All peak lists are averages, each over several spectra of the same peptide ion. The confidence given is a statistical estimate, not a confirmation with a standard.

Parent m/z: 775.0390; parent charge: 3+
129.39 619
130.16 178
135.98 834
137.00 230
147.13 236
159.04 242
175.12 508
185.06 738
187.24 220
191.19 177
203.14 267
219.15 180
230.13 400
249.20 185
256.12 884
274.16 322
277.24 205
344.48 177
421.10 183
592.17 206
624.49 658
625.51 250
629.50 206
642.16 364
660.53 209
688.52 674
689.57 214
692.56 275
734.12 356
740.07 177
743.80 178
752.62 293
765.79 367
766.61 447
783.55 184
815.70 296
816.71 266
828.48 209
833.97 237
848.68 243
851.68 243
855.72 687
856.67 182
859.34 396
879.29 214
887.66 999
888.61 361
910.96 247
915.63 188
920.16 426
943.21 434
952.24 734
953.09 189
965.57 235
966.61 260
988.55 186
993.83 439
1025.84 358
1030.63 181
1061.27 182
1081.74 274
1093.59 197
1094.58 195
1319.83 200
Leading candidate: DSAFEGSVFTHDDVKPGM(+15.99)LVR
ID confidence: 99%
Monoisotopic mass: 2322.0950 Da
Matched intensity: 40%
Order not fixed by the main ion series: D1-S2, A3-F4, H11-D12, V14-K15, P16-V20
Fragment annotation: 175.12 y(1), 185.06 b(2)-H2O, 203.14 b(2), 256.12 y(2)-H2O or b(3)-H2O, 274.16 y(2) or b(3), 421.10 b(4), 592.17 y(16)+++, 642.16 y(11)++, 688.52 y(6), 689.57 y(6) isotope, 692.56 y(12)++, 765.79 y(13)++, 815.70 y(14)++, 859.34 y(15)++, 887.66 y(16)++, 915.63 y(8), 952.24 y(17)++, 1025.84 y(18)++ or b(19)++, 1030.63 y(9), 1061.27 y(19)++

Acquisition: The sample comes from Zea mays. Fragmentation was carried out by HCD. Expect fragment mass errors of up to 0.5 m/z.